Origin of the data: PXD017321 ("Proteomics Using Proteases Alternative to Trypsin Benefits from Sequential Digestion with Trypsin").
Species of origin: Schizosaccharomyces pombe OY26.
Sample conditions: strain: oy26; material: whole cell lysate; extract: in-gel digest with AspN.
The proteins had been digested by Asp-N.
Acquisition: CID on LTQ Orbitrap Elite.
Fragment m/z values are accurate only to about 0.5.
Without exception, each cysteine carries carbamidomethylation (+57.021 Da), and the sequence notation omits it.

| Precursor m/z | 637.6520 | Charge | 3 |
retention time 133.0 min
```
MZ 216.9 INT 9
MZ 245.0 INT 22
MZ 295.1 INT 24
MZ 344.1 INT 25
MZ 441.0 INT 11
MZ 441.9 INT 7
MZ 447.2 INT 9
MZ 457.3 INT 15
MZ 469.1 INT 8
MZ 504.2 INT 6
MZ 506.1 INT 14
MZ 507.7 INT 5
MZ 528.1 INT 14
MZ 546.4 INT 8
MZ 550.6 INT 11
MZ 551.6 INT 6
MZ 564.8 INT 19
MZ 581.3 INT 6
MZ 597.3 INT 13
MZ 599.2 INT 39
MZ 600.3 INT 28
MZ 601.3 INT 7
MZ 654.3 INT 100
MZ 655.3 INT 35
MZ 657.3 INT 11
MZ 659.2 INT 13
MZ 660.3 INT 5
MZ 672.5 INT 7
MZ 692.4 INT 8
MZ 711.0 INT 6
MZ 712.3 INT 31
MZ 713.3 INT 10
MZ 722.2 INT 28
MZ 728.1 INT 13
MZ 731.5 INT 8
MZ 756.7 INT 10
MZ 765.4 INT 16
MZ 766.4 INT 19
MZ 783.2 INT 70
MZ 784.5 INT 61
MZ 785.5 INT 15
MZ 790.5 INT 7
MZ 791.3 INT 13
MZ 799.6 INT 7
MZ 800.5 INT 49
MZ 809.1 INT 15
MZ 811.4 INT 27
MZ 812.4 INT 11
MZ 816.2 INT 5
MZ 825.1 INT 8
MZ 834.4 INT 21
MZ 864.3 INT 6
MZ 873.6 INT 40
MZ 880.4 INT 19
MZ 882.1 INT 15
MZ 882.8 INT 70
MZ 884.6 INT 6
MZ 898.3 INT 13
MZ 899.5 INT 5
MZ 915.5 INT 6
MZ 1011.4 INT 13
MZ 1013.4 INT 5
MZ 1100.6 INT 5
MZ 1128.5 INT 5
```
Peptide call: DEVIAALVSMVEGKSSFE
Estimated probability: 99%
Mods: none
Chemical formula: C83H135N19O30S
Mass error: -0.1 ppm
Intensity explained: 64%
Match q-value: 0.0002
Source protein: Putative glycine--tRNA ligase (grs1, Q10179)
Position in protein: 621-638
Organism: Schizosaccharomyces pombe
Measured neutral mass: 1909.934 Da
Residues whose order the peaks leave open: D1-E2, M10-V11
Peaks accounted for: y2 = 295.1, y4 = 469.1, y5 = 597.3, y6 = 654.3, y7 = 783.2, y9 = 1013.4, y9(2+) = 507.7, y10(2+) = 550.6, y12(2+) = 657.3, y13(2+) = 692.4, y14(2+) = 728.1, y16(2+) = 834.4, b2 = 245.0, b3 = 344.1, b4 = 457.3, b6 = 599.2, b7 = 712.3, b8 = 811.4, b11 = 1128.5, b11(2+) = 564.8, b14(2+) = 722.2, b16(2+) = 809.1, b17(2+) = 882.8, y8-18 = 864.3, y16-18(2+) = 825.1, b6-18 = 581.3, b17-18(2+) = 873.6, b15(2+) or y7-18 = 765.4, y17(2+) or b9 = 898.3, y6 13C = 655.3, b7 13C = 713.3, b8 13C = 812.4